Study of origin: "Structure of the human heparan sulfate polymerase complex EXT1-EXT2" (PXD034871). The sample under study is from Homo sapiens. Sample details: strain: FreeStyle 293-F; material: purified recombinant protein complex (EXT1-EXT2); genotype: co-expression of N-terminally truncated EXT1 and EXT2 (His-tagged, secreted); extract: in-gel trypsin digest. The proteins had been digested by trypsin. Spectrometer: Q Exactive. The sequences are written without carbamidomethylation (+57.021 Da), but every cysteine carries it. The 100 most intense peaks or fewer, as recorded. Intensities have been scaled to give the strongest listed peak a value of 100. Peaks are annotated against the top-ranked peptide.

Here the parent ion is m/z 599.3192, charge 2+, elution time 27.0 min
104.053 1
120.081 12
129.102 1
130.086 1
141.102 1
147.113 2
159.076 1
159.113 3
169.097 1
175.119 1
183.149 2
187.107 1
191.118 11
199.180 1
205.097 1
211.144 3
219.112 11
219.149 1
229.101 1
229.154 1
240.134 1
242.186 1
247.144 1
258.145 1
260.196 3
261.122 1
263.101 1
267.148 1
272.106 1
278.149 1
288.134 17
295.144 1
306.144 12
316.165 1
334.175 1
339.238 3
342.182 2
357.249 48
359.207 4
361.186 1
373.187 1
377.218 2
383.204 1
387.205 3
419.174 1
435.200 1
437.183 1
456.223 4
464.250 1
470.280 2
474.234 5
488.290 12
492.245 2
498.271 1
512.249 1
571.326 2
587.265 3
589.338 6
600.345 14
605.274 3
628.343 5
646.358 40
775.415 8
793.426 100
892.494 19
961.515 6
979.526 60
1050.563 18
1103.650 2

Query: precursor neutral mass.
1196.624 Da. Working: subtract the proton mass 1.00728 from the m/z, then multiply by 2.

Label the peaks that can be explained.
* 147.113 = y1+ +K
* 260.196 = y2+ +L
* 357.249 = y3+ +P
* 488.290 = y4+ +M
* 589.338 = y5+ +T
* 646.358 = y6+ +G
* 793.426 = y7+ +F
* 892.494 = y8+ +V
* 979.526 = y9+ +S
* 1050.563 = y10+ +A
* 219.112 = b2+ +FA
* 306.144 = b3+ +S
* 129.102 = y1-H2O+
* 130.086 = y1-NH3+
* 242.186 = y2-H2O+
* 339.238 = y3-H2O+
* 470.280 = y4-H2O+
* 571.326 = y5-H2O+
* 628.343 = y6-H2O+
* 775.415 = y7-H2O+
* 961.515 = y9-H2O+
* 288.134 = b3-H2O+
* 387.205 = b4-H2O+
* 191.118 = a2+
* 278.149 = a3+
* 159.076 = int(AS)
* 159.113 = int(SV-CO)
* 169.097 = int(SV-H2O)
* 183.149 = int(PL-CO)
* 187.107 = int(SV)
* 205.097 = int(FG)
* 211.144 = int(PL)
* 219.149 = int(VF-CO)
* 229.101 = int(MP)
* 240.134 = int(ASV-H2O)
* 247.144 = int(VF)
* 258.145 = int(ASV)
* 316.165 = int(SVF-H2O)
* 334.175 = int(SVF)
* 342.182 = int(MPL)
* 437.183 = int(FGTM)
* 104.053 = imm M
* 120.081 = imm F

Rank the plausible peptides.
* FASVFGTMPLK (almost certain)